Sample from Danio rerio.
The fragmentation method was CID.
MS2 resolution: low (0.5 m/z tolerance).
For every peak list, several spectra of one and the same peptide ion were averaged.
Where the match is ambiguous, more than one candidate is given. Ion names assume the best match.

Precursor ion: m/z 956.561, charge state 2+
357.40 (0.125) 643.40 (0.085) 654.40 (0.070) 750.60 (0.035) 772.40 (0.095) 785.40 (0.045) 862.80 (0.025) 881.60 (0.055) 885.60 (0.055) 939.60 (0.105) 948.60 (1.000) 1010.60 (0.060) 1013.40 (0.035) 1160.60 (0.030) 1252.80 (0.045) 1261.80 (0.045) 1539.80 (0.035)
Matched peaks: y3 357.40, b6-NH3 643.40, b7-NH3 772.40, y14++ 785.40, y8 881.60, b8-NH3 885.60, y9 1010.60, b9-H2O 1013.40, y11 1252.80
Likeliest peptide: QTLAFVEIEKTPVVPIK
Confidence: fairly high
Bonds covered: 5 of 16